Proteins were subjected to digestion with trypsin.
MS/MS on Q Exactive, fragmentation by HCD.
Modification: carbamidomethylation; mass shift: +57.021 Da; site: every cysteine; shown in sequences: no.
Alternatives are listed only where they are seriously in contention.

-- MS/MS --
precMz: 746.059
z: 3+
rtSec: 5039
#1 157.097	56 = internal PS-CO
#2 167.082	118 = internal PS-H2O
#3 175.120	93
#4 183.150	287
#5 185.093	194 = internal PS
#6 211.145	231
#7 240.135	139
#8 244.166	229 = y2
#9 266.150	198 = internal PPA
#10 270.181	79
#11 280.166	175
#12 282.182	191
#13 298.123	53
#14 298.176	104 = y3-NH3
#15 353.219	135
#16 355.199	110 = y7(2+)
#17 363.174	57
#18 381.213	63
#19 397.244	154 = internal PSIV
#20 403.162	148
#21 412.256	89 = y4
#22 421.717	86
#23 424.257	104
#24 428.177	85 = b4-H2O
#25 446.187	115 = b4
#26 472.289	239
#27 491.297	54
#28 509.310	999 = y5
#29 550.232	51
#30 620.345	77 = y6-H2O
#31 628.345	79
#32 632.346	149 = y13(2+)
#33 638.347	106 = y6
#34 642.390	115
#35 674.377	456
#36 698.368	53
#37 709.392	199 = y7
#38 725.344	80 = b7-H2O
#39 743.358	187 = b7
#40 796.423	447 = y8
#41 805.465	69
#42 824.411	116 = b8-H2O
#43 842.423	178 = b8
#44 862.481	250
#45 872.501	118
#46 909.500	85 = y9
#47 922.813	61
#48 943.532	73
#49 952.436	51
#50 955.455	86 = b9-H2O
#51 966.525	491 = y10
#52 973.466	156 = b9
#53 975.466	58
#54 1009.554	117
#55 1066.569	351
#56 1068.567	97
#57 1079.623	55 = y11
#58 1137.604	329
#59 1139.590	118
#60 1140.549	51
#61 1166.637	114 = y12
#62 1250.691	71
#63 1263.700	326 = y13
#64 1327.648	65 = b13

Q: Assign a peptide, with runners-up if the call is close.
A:
1) QSTEPSIVMPSIGLSAEPPAPK - 99%

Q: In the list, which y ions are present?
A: y2, y4, y5, y6, y7, y8, y9, y10, y11, y12 and y13.

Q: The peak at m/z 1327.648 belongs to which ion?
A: m/z 1327.648, ion b13, the first 13 residues (QSTEPSIVMPSIG), charge 1+.